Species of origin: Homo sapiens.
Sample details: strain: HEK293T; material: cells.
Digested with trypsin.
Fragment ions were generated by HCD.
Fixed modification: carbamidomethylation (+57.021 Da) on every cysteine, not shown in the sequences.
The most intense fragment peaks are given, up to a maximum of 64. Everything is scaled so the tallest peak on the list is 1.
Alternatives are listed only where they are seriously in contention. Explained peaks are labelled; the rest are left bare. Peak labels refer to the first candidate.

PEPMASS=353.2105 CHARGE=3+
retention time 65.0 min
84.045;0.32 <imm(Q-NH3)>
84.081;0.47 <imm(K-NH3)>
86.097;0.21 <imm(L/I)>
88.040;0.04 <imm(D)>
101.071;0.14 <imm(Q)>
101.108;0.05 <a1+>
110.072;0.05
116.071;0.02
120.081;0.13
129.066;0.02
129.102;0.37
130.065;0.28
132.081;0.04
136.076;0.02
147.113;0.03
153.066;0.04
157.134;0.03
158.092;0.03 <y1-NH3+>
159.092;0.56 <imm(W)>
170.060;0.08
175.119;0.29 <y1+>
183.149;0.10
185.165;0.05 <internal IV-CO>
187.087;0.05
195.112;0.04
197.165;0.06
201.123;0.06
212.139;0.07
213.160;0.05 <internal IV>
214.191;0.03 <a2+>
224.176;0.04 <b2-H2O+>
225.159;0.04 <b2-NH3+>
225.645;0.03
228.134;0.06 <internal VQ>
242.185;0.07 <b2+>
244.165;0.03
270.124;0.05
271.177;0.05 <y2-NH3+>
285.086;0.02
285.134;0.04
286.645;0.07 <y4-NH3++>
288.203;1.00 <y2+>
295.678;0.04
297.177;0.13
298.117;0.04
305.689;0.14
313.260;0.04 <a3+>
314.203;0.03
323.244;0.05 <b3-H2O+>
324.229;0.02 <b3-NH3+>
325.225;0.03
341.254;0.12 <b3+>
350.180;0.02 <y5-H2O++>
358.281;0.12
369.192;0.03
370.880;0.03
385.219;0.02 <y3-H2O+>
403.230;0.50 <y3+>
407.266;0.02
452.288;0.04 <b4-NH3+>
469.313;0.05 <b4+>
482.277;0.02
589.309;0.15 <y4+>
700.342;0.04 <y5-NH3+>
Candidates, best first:
1) KIVQWDIR [0.99]
Modifications: none
Molecular formula: C49H80N14O12
Error: +1.6 ppm
Explained intensity: 67%
Protein match: Pre-mRNA-processing factor 17 (CDC40, O60508)
Protein positions: 399-406
Species: Homo sapiens
Order not fixed by the main ion series: K1-I2